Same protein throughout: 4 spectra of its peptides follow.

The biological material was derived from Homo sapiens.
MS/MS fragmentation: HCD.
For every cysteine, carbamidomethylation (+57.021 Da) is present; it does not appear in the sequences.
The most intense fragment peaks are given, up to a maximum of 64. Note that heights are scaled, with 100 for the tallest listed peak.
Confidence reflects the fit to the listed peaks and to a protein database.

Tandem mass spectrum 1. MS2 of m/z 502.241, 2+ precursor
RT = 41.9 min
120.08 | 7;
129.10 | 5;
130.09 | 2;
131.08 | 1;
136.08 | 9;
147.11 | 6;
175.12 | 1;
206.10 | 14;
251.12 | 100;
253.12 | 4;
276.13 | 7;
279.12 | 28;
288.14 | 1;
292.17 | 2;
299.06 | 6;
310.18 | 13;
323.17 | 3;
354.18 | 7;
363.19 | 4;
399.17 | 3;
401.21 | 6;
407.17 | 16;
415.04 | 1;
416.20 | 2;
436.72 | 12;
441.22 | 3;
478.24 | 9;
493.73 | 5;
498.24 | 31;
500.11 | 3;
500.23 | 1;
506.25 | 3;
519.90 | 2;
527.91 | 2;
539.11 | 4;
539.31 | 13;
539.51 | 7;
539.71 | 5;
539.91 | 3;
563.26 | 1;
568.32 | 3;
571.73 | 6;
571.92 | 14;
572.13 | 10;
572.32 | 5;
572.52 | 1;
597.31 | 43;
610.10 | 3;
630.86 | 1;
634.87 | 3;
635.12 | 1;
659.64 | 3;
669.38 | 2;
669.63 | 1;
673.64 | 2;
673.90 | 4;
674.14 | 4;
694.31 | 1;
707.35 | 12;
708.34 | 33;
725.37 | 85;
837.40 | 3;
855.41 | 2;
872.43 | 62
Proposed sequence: MFQVGMYK
Match probability: 99%
Other contenders: n/a
Peaks accounted for: 147.11 = y1 +K | 310.18 = y2 +Y | 441.22 = y3 +M | 498.24 = y4 +G | 597.31 = y5 +V | 725.37 = y6 +Q | 363.19 = y6++ | 872.43 = y7 +F | 436.72 = y7++ | 279.12 = b2 +MF | 407.17 = b3 +Q | 506.25 = b4 +V | 694.31 = b6 +GM | 129.10 = y1-H2O | 130.09 = y1-NH3 | 292.17 = y2-H2O | 708.34 = y6-NH3 | 855.41 = y7-NH3 | 251.12 = a2 | 493.73 = p-NH3++ | 276.13 = int. FQ | 288.14 = int. VGM | 416.20 = int. QVGM | 120.08 = imm(F) | 136.08 = imm(Y)

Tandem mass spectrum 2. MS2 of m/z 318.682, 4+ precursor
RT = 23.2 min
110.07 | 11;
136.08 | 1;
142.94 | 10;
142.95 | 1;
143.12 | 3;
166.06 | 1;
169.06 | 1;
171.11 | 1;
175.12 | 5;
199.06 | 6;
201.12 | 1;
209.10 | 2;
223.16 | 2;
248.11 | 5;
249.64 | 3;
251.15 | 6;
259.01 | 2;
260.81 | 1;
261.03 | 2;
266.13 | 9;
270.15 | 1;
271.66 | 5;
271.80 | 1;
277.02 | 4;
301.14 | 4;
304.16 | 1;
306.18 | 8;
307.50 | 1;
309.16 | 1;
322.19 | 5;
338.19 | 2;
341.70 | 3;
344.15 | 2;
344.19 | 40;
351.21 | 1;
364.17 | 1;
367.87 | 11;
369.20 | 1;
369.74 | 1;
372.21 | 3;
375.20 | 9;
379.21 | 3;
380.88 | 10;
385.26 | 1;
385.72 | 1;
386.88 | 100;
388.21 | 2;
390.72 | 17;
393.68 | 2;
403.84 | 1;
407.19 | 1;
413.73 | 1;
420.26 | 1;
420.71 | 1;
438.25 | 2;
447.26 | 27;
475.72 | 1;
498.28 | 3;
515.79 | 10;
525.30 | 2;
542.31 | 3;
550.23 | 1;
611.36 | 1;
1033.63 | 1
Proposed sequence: LGAHIHTPNRR
Match probability: 99%
Other contenders: n/a
Peaks accounted for: 175.12 = y1 +R | 542.31 = y4 +PNR | 271.66 = y4++ | 322.19 = y5++ +T | 390.72 = y6++ +H | 260.81 = y6+++ | 447.26 = y7++ +I | 515.79 = y8++ +H | 344.19 = y8+++ | 367.87 = y9+++ +A | 386.88 = y10+++ +G | 171.11 = b2 +LG | 379.21 = b4 +AH | 438.25 = y7-H2O++ | 143.12 = a2 | 351.21 = a4 | 209.10 = int. AH | 223.16 = int. HI-CO | 251.15 = int. HI | 266.13 = int. GAH | 388.21 = int. HIH | 110.07 = imm(H)

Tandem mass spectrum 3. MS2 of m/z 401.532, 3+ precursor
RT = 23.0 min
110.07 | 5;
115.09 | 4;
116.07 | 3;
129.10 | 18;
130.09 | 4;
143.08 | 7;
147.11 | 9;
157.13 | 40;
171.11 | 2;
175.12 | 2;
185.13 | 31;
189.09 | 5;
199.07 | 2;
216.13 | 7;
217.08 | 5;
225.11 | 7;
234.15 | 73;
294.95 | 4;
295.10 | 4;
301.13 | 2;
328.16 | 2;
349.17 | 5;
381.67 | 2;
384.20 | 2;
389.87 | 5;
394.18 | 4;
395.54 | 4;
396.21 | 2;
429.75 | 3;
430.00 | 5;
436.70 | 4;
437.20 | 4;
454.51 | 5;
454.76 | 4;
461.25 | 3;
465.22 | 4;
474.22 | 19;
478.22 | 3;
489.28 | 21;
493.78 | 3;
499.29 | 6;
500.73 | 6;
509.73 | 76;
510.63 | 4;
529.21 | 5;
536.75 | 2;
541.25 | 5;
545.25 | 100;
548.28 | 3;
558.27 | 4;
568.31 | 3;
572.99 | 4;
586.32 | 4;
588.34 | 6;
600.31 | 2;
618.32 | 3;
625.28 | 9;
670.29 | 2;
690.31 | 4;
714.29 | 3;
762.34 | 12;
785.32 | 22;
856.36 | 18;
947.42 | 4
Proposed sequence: IAAGQHFEDSK
Match probability: 99%
Other contenders: n/a
Peaks accounted for: 147.11 = y1 +K | 234.15 = y2 +S | 349.17 = y3 +D | 478.22 = y4 +E | 625.28 = y5 +F | 762.34 = y6 +H | 381.67 = y6++ | 947.42 = y8 +GQ | 474.22 = y8++ | 509.73 = y9++ +A | 545.25 = y10++ +A | 185.13 = b2 +IA | 129.10 = y1-H2O | 130.09 = y1-NH3 | 216.13 = y2-H2O | 436.70 = y7-H2O++ | 437.20 = y7-NH3++ | 465.22 = y8-H2O++ | 500.73 = y9-H2O++ | 536.75 = y10-NH3++ | 157.13 = a2 | 115.09 = int. AA-CO | 143.08 = int. AA | 328.16 = int. AAGQ | 394.18 = int. AGQH | 529.21 = int. HFED | 110.07 = imm(H)

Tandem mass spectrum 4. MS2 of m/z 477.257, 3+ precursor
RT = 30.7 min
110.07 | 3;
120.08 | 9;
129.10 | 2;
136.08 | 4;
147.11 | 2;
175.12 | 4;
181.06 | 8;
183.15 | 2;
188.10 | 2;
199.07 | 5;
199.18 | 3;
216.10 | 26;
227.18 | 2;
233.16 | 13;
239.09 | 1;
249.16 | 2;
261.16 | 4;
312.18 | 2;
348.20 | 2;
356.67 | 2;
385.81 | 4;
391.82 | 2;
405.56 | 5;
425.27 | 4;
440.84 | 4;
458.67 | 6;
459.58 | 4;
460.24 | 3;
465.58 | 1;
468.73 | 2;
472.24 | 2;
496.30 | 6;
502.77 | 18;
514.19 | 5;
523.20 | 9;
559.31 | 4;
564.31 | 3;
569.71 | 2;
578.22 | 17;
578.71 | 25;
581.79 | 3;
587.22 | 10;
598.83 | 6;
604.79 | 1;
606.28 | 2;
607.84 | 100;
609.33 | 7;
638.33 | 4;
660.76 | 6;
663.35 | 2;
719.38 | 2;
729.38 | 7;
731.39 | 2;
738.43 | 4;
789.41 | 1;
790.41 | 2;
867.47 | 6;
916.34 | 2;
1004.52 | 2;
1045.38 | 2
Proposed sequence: SQPLHEEIALHR
Match probability: 99%
Other contenders: n/a
Peaks accounted for: 175.12 = y1 +R | 312.18 = y2 +H | 425.27 = y3 +L | 496.30 = y4 +A | 738.43 = y6 +EI | 867.47 = y7 +E | 1004.52 = y8 +H | 502.77 = y8++ | 559.31 = y9++ +L | 607.84 = y10++ +P | 405.56 = y10+++ | 216.10 = b2 +SQ | 598.83 = y10-H2O++ | 663.35 = y11-NH3++ | 199.07 = b2-NH3 | 188.10 = a2 | 348.20 = int. PLH | 719.38 = int. PLHEEI | 110.07 = imm(H)

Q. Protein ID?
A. Mitogen-activated protein kinase kinase kinase 6 (MAP3K6, O95382).

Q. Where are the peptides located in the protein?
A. IAAGQHFEDSK (403-413), SQPLHEEIALHR (687-698), MFQVGMYK (859-866), LGAHIHTPNRR (1043-1053).

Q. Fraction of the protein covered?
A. Coverage 3% (42/1288 residues).